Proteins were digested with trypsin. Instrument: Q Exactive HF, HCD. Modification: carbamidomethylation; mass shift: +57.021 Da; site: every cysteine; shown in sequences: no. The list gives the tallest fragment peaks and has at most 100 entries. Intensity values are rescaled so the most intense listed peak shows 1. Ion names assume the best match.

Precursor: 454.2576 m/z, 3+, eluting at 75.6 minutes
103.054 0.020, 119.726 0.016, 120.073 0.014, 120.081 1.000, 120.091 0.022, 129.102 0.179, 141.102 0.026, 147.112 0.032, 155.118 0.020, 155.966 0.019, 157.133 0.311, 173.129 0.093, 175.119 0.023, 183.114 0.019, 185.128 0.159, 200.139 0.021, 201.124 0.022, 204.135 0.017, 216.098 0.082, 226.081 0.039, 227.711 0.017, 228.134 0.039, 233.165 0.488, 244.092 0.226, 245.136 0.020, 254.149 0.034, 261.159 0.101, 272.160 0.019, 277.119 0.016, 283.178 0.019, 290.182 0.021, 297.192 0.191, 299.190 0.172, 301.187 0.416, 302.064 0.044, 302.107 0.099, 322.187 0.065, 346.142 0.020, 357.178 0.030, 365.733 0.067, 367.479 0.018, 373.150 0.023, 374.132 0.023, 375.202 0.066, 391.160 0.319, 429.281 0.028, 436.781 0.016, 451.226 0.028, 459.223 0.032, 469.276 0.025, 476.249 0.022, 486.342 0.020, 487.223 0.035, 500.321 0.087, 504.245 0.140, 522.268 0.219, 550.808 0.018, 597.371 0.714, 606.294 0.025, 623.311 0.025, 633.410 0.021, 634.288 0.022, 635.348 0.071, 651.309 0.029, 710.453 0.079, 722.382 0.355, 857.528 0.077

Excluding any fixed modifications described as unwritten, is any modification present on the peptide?
None.

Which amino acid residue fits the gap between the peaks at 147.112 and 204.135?
Observed 57.023, residue mass 57.021, matched to glycine (G).

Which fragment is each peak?
- y1 +K, 147.11
- y2 +G, 204.14
- y3 +P, 301.19
- y4 +K, 429.28
- y5 +A, 500.32
- y6 +P, 597.37
- y6^2+, 299.19
- y7 +L, 710.45
- y8 +F, 857.53
- y10^2+ +NE, 550.81
- b2 +FL, 261.16
- b3 +N, 375.20
- b4 +E, 504.25
- b5 +F, 651.31
- y1-H2O, 129.10
- y3-H2O, 283.18
- b4-NH3, 487.22
- b5-NH3, 634.29
- a2, 233.17
- a4, 476.25
- int. AK, 200.14
- int. NE-CO, 216.10
- int. NE-H2O, 226.08
- int. LN, 228.13
- int. NE, 244.09
- int. EF, 277.12
- int. PAK, 297.19
- int. LNE, 357.18
- int. NEF-H2O, 373.15
- int. NEF, 391.16
- imm(F), 120.08

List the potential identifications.
FLNEFLPAKPGK, firm
Apparently also in the isolation window: ALSIAEFR (2+, m/z 453.76): y1 175.12, b2 185.13, b3 272.16, y2 322.19, y3 451.23, y4 522.27, y5 635.35, y6 722.38